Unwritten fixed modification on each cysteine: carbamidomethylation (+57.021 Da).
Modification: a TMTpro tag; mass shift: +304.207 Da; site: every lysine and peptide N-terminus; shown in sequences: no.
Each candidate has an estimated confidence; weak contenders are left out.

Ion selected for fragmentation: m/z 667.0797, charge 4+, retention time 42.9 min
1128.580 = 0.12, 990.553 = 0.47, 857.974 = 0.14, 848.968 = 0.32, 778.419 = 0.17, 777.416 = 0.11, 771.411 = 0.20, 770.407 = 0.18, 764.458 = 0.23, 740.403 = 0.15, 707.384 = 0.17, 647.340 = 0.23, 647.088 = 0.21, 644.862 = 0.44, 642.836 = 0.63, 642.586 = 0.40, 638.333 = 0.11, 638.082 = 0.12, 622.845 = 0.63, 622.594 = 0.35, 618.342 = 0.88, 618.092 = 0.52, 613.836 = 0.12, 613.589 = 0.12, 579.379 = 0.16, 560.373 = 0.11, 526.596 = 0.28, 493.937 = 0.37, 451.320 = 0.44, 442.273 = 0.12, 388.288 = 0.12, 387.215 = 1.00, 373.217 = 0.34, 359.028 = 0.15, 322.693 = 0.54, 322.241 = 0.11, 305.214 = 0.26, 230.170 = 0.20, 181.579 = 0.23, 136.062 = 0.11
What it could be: {"RNS(ph)EPAEGLRT(ph)PEGQQK": "90%"}
Modified residues: phosphorylation on S3 and phosphorylation on T11 | Chemical formula: C93[13C]14H181N29[15N]4O41P2 | Precursor mass error: -0.8 ppm | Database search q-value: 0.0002 | Protein match: Death domain-associated protein 6 (Daxx, O35613) | Protein's organism: Mus musculus | Observed mass: 2664.290 Da
Peak labels: 451.32 [y(1) +K] | 579.38 [y(2) +Q] | 764.46 [y(4) +GQ] | 990.55 [y(6) +PE] | 848.97 [y(13)-H3PO4^2] | 322.69 [b(3)-H3PO4^2] | 387.22 [b(4)-H3PO4^2] | 642.59 [precursor-H3PO4^4] | 305.21 [intact tag] | 642.84 [precursor-H3PO4^4 13C]

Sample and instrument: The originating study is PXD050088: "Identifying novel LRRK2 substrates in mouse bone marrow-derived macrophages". Derived from Mus musculus. The study asks how the Parkinson's disease-linked LRRK2 G2019S variant, and a kinase-dead D1994A mutant, change LRRK2 substrate phosphorylation in mouse bone marrow-derived macrophages after lysosomal damage. Wild-type and mutant macrophages, untreated or treated with LLOMe, were compared by TMTpro 16-plex proteomics and phosphoproteomics with four replicates per condition. Experimental condition: material: bone marrow-derived macrophages. Protease: trypsin. These are HCD spectra acquired on Orbitrap Eclipse.